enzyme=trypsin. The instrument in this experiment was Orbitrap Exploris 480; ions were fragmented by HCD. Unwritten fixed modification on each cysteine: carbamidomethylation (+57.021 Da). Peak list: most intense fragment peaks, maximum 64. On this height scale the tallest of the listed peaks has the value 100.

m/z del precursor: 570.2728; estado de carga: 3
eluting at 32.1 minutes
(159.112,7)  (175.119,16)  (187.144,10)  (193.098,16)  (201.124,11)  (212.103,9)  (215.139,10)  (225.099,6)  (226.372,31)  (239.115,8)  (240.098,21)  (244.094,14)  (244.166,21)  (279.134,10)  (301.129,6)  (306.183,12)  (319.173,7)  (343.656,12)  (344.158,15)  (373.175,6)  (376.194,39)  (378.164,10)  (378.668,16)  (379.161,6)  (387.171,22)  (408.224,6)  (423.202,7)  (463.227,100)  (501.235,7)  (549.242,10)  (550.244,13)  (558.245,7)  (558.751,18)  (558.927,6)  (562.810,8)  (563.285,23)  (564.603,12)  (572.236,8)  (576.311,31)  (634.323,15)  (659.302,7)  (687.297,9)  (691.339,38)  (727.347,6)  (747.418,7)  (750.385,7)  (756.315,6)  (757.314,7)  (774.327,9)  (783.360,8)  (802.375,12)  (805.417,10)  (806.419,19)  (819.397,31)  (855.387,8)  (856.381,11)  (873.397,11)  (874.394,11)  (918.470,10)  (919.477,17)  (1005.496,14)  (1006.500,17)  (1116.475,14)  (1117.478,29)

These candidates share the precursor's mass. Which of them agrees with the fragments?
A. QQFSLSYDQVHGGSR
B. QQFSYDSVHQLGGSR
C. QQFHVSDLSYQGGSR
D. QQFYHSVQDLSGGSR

D. Count of matched b and y ions: 4 for A, 3 for B, 4 for C and 9 for D.

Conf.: 0.99
Matched peaks: 463.23 -> y5 | 376.19 -> y4 | 691.34 -> y7 | 576.31 -> y6 | 819.40 -> y8 | 387.17 -> b3-NH3 | 240.10 -> b2-NH3 | 1006.50 -> y10 13C | 175.12 -> y1 | 1116.48 -> b9-NH3 | 1005.50 -> y10 | 244.09 -> internal-QD | 802.38 -> y8-NH3 | 564.60 -> p-NH3+++ | 343.66 -> b5-H2O++ | 874.39 -> b7-NH3 13C | 201.12 -> internal-LS | 873.40 -> b7-NH3 | 549.24 -> b4-H2O | 918.47 -> y9 | 774.33 -> b6-NH3 | 239.12 -> b2-H2O | 558.25 -> b9-H2O++ | 319.17 -> y3 | 301.13 -> internal-YH | 373.18 -> internal-DLSG | 225.10 -> internal-HS